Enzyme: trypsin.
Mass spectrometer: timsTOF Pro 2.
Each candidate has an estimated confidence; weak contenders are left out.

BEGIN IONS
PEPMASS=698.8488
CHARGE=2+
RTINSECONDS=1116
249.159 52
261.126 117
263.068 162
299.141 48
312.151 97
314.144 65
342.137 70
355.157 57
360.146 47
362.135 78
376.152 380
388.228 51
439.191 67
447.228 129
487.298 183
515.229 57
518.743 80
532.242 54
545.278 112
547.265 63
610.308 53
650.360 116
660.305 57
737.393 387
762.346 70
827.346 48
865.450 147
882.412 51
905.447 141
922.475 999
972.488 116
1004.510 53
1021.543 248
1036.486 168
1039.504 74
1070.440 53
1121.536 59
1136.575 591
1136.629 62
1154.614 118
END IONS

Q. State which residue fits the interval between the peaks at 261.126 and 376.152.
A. Measured gap 115.026 versus residue mass 115.027: a match to aspartate (D).

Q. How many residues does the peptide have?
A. 12 residues.

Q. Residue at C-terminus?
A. Arginine, R.

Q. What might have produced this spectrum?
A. {"IM[+15.9949]DVGQSYVVNR": "99%"}

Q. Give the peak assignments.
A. {"922.475": "y8", "1136.575": "y10", "737.393": "y6", "376.152": "b3", "1021.543": "y9", "487.298": "y4", "263.068": "M[+15.9949]D internal", "865.450": "y7", "905.447": "y8-NH3", "261.126": "b2", "650.360": "y5", "362.135": "M[+15.9949]DV internal", "660.305": "b6", "532.242": "b5", "1004.510": "y9-NH3", "388.228": "y3"}

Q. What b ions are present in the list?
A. b2, b3, b5 and b6.

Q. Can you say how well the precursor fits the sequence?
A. The error is +1.0 ppm relative to the theoretical m/z of 698.8481.

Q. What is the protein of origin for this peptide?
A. 6-phosphofructo-2-kinase/fructose-2,6-bisphosphatase 4 (Pfkfb4, Q6DTY7), residues 218 to 229.

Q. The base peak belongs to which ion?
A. The ion at m/z 922.475 is y8, corresponding to the last 8 residues (GQSYVVNR), charge 1+.